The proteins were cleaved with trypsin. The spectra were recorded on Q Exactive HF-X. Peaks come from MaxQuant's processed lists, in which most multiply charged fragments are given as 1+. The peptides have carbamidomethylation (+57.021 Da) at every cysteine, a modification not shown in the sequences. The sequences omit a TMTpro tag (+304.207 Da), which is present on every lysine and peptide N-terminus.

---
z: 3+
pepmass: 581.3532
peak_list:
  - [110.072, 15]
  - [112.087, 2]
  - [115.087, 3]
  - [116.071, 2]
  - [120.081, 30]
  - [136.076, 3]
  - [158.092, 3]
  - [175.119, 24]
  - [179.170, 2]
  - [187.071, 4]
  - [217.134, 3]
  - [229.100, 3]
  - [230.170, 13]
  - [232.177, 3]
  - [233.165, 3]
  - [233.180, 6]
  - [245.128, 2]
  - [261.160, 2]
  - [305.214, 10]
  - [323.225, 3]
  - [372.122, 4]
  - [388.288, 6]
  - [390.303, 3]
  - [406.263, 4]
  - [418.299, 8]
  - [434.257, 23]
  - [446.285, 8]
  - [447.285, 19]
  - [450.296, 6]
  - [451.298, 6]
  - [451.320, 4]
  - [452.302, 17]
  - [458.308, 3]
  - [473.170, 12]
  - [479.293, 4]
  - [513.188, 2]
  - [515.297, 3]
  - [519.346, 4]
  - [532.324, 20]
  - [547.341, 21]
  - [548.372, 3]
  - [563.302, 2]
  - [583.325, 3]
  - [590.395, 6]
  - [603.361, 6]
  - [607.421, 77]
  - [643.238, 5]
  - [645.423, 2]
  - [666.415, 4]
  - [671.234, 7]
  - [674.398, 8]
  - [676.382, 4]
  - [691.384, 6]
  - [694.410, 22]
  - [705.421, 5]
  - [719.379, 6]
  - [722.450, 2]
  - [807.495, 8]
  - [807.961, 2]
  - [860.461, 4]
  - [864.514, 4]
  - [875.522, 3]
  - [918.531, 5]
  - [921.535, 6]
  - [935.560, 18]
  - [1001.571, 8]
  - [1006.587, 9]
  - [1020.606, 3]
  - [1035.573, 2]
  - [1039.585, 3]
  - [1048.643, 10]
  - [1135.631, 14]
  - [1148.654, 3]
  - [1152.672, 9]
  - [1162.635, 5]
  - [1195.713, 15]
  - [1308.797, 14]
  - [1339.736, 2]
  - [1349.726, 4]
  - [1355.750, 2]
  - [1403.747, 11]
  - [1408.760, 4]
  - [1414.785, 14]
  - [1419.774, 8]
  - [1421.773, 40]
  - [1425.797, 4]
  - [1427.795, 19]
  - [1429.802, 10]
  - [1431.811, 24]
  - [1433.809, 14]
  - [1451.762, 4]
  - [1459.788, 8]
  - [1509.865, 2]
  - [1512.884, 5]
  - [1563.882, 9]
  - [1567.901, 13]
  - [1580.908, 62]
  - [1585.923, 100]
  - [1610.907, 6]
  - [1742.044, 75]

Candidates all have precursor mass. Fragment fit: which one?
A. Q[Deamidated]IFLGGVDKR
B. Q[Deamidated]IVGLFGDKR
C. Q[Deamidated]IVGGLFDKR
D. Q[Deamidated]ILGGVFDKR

The answer is Q[Deamidated]IFLGGVDKR, option A.

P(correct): 0.99
Matched peaks: 112.087 [imm(R-NH3)], 120.081 [imm(F)], 158.092 [y1-NH3], 175.119 [y1], 305.214 [intact tag], 406.263 [a1], 434.257 [b1], 519.346 [a2], 547.341 [b2], 590.395 [y2-NH3], 607.421 [y2], 666.415 [a3], 694.410 [b3], 705.421 [y3-NH3], 722.450 [y3], 807.495 [b4], 864.514 [b5], 918.531 [y6-NH3], 921.535 [b6], 935.560 [y6], 1020.606 [b7], 1048.643 [y7], 1135.631 [b8], 1195.713 [y8], 1308.797 [y9], 1742.044 [prec]